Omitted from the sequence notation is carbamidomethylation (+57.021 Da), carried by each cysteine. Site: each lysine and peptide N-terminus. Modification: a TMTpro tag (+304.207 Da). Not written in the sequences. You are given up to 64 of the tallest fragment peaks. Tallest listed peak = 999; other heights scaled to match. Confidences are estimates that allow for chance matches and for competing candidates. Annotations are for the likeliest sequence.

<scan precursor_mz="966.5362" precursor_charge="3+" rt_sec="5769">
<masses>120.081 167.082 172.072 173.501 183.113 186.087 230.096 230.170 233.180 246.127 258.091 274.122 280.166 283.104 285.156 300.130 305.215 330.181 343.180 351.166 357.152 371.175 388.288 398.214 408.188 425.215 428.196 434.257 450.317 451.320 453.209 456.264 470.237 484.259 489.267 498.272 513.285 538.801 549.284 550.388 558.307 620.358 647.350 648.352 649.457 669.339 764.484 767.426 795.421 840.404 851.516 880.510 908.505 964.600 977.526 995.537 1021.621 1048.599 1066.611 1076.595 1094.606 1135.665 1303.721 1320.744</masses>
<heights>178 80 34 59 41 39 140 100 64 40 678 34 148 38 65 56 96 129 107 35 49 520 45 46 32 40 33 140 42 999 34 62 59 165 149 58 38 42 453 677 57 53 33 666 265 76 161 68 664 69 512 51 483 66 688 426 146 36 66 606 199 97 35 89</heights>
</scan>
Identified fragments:
- 451.320: y1
- 977.526: b6-H2O
- 258.091: int. PC
- 550.388: y2
- 648.352: b3
- 795.421: b4
- 1076.595: b7-H2O
- 371.175: int. PCI
- 851.516: y5
- 908.505: b5
- 549.284: b2
- 995.537: b6
- 649.457: y3
- 1094.606: b7
- 120.081: imm F
- 484.259: int. PCIL
- 764.484: y4
- 1021.621: y7
- 434.257: b1
- 230.096: int. PC-CO
- 1135.665: y8
- 305.215: tag ion
- 1320.744: y10
- 669.339: int. PCILGQ
- 767.426: a4
- 1066.611: a7
- 964.600: y6
- 285.156: int. NGI
- 300.130: int. GQN
- 620.358: a3
- 880.510: a5
- 357.152: int. GQNG
- 246.127: int. CI-CO
- 186.087: int. GQ
- 1303.721: y10-NH3
- 172.072: int. NG
- 274.122: int. CI
Sequences that fit:
1. EDVFLSVPCILGQNGISDVVK, probability 99%
Calculated mass: 2896.5865 Da
Error: +0.1 ppm
Matched intensity: 85%
Bonds covered: 16 of 20
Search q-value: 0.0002

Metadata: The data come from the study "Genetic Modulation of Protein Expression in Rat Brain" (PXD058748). The sample derives from Rattus norvegicus. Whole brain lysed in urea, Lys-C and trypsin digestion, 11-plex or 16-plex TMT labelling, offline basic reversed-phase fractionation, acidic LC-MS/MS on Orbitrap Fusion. Peptides were generated by digestion with trypsin. Peptides were fragmented with HCD and the spectra were recorded on Orbitrap Fusion.